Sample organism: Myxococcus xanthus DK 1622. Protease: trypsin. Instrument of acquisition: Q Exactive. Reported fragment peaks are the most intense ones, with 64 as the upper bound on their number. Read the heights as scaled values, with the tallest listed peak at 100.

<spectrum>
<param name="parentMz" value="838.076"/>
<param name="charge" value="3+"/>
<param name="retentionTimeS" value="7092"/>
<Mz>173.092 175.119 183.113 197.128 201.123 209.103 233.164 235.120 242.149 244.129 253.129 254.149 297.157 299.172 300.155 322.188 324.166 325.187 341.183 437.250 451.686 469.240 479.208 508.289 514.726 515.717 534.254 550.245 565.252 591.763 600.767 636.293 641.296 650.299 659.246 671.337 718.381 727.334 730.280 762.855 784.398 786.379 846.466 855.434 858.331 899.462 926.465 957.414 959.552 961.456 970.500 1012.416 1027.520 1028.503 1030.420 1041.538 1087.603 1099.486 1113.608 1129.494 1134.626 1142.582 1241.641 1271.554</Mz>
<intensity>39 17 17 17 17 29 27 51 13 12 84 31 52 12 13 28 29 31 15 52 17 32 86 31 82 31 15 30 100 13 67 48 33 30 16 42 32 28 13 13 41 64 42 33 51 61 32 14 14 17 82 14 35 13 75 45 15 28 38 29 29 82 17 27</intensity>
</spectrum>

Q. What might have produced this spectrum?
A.
  ATPAQC[Carbamidomethyl]SDAQVAAVTAALDYALAHP: firm

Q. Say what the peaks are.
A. {"173.092": "b2", "235.120": "y2-H2O", "242.149": "a3", "244.129": "internal TAA", "253.129": "y2", "297.157": "internal PAQ", "299.172": "internal AQV", "300.155": "internal ALD", "322.188": "internal LAH", "324.166": "y3", "341.183": "b4", "437.250": "y4", "469.240": "b5", "508.289": "y5", "659.246": "internal PAQC[Carbamidomethyl]SD", "786.379": "y7", "899.462": "y8", "970.500": "y9", "1012.416": "b10-H2O", "1030.420": "b10", "1041.538": "y10", "1129.494": "b11", "1142.582": "y11", "1241.641": "y12", "1271.554": "b13"}

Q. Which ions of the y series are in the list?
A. y2, y3, y4, y5, y7, y8, y9, y10, y11 and y12.

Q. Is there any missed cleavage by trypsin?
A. Missed cleavages: none.